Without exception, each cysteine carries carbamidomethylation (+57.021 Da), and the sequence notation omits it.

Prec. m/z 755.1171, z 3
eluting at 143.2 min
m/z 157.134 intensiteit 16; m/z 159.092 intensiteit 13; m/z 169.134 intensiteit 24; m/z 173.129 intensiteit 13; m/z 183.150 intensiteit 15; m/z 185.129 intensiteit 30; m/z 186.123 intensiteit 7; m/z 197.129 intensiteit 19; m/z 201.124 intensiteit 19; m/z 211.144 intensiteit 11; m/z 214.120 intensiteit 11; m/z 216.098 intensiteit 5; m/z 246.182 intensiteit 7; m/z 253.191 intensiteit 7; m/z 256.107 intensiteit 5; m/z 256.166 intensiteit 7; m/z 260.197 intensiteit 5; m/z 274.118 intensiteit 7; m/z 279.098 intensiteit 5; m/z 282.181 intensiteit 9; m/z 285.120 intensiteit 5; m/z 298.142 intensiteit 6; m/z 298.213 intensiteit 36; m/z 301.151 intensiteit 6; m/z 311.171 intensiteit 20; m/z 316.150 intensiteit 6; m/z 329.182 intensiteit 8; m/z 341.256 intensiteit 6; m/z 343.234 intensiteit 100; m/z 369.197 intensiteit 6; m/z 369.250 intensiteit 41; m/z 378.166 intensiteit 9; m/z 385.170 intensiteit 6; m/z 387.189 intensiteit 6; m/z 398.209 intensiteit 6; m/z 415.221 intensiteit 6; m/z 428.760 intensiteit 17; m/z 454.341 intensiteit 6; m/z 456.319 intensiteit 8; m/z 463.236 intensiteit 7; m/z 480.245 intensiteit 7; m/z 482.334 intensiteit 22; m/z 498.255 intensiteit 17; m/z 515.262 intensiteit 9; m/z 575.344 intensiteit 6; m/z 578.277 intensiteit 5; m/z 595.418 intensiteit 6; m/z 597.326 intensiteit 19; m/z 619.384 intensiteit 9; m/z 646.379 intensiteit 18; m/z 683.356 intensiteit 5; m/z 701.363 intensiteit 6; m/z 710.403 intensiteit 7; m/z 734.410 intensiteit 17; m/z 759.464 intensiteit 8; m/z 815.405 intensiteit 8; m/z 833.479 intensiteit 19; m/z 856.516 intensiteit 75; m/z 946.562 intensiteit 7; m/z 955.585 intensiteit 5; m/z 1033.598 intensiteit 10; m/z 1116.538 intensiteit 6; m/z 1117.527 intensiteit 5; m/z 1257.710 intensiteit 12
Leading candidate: ALIAIITNPVNSTVPIASEVLK (99%)
PTMs: none
Elemental formula: C103H179N25O31
Calculated monoisotopic mass: 2262.3199 Da
Precursor error: +4.2 ppm
Intensity explained: 48%
Backbone bonds with an ion: 12 of 21
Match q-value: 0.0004
Fragment annotation: 856.516 [y8], 369.250 [b4], 298.213 [b3], 185.129 [b2], 482.334 [b5], 311.171 [int(NPV)], 597.326 [int(PIASEV)], 646.379 [y6], 498.255 [int(PIASE)], 428.760 [y8(2+)], 157.134 [a2], 1257.710 [y12], 282.181 [int(PIA)], 329.182 [int(ITN)], 759.464 [y7], 575.344 [y5], 387.189 [int(ASEV)], 298.142 [int(SEV-18)], 595.418 [b6], 301.151 [int(VNS)], 341.256 [y3-18], 454.341 [a5], 316.150 [int(SEV)], 955.585 [y9], 260.197 [y2]
Apparently also in the isolation window: WSLQSVNVSDISLVDYIPVK, charge 3, m/z 754.74; its peaks: 246.182 [y2], 274.118 [b2], 343.234 [y3], 456.319 [y4], 515.262 [b4], 619.384 [y5], 701.363 [b6], 734.410 [y6], 815.405 [b7], 833.479 [y7], 946.562 [y8], 1033.598 [y9], 1116.538 [b10]

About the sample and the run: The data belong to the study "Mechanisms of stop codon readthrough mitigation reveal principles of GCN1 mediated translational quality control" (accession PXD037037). The study's record names Caenorhabditis elegans and Homo sapiens. Digestion: trypsin. Instrument: Q Exactive HF (fragmentation by HCD).